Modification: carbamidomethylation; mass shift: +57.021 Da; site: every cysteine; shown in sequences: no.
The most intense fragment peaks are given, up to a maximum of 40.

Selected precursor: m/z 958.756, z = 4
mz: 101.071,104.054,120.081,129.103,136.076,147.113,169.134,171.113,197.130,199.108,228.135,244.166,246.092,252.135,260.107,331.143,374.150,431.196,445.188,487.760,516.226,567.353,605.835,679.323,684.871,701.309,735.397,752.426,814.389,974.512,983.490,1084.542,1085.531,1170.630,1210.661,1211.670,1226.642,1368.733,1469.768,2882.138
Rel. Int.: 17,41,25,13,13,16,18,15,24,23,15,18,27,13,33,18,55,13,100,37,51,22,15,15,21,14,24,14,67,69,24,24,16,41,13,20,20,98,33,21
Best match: (+43.01)-AMQAAGQIPATALLPTMTPDGLAVTPTPVPVVGSQMTR 90%
Mods: carbamylation on the N-terminus; Bond coverage: 12 of 37; Protein match: Splicing factor U2AF 65 kDa subunit (U2AF2, P26368); Protein positions: 109-146; Species: Homo sapiens; Residues the ladder does not order: A1-M2, G6-Q7, P9-L14, P15-V24, P26-T27, P28-V29, P30-V32, G33-R38
Identified fragments: imm(Q) = 101.071, imm(M) = 104.054, internal PV-CO = 169.134, internal GL = 171.113, internal PV = 197.130, internal PT = 199.108, b2+ = 246.092, internal MQ = 260.107, internal MQA = 331.143, b3+ = 374.150, internal PTMT = 431.196, b4+ = 445.188, y9++ = 487.760, b5+ = 516.226, internal PATALL = 567.353, y6+ = 679.323, y13++ = 684.871, b7+ = 701.309, y14++ = 735.397, b8+ = 814.389, y9+ = 974.512, y11+ = 1170.630, y24++ = 1226.642, y13+ = 1368.733, y14+ = 1469.768

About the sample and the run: The sample was prepared from Homo sapiens. Sample conditions: material: cell line; strain: IGROV1. Proteins were cut into peptides with trypsin. The experiment used HCD for fragmentation.